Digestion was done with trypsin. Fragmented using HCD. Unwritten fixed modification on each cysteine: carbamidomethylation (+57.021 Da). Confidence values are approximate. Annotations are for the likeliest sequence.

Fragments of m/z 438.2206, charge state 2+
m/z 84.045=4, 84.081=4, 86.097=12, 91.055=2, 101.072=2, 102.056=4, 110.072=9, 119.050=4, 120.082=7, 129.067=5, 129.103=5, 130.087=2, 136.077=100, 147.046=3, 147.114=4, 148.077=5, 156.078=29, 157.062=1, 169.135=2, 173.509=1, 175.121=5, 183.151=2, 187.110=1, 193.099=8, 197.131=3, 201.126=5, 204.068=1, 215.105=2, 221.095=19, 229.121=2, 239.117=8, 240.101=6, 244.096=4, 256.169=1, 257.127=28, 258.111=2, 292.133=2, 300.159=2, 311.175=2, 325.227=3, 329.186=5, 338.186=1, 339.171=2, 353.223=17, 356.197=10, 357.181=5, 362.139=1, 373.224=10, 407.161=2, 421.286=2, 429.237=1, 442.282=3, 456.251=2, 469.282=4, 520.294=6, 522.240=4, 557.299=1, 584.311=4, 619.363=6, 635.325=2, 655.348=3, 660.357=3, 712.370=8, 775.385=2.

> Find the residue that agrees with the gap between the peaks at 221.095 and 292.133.
Subtraction gives 71.038, which matches the residue mass of alanine (A) (71.037).

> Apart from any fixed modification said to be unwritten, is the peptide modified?
None.

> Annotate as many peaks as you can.
- y1, 156.078
- y2, 257.127
- y3, 356.197
- y4, 469.282
- y5, 584.311
- y6, 655.348
- y7, 712.370
- b2, 221.095
- b3, 292.133
- b4, 407.161
- y2-H2O, 239.117
- y3-H2O, 338.186
- a2, 193.099
- internal-GA-CO, 101.072
- internal-GA, 129.067
- internal-VT, 201.126
- internal-DI, 229.121
- internal-GAD, 244.096
- internal-ADI, 300.159
- internal-GADI, 357.181
- internal-DIVT, 429.237
- immonium L/I, 86.097
- immonium H, 110.072
- immonium Y, 136.077

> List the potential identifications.
YGADIVTH 99%

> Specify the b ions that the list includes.
b2, b3 and b4.

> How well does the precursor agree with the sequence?
Calc. m/z 438.2165, error +9.3 ppm.